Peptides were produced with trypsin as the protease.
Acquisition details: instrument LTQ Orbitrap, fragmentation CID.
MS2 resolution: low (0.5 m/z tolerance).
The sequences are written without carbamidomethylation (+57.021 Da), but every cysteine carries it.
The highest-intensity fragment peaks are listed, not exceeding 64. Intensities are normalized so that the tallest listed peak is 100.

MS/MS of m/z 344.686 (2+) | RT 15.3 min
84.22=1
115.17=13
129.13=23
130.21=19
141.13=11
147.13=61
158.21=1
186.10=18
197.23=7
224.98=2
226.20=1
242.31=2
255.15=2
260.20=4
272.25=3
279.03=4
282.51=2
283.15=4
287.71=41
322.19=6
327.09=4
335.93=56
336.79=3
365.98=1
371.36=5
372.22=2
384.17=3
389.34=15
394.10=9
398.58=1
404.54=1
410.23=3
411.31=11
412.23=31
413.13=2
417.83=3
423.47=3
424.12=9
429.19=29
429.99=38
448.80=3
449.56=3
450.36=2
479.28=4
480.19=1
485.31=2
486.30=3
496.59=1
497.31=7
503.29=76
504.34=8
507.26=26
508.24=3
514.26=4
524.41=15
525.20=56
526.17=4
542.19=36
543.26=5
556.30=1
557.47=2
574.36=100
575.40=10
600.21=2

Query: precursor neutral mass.
The value is 687.357 Da, the product of (m/z − 1.00728) and 2.

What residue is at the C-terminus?
K (lysine).

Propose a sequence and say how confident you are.
GGANEIK - high

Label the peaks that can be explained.
147.13 [y1 +K], 260.20 [y2 +I], 389.34 [y3 +E], 503.29 [y4 +N], 574.36 [y5 +A], 287.71 [y5^2], 115.17 [b2 +GG], 186.10 [b3 +A], 429.19 [b5 +NE], 542.19 [b6 +I], 129.13 [y1-H2O], 485.31 [y4-H2O], 486.30 [y4-NH3], 283.15 [b4-NH3], 525.20 [b6-NH3], 514.26 [a6], 335.93 [p-H2O^2], 504.34 [y4 M+1], 526.17 [b6-NH3 M+1], 543.26 [b6 M+1], 575.40 [y5 M+1]

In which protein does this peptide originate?
Phototropin-2 (PHOT2, P93025), residues 853 to 859 (shared; other genes: 1).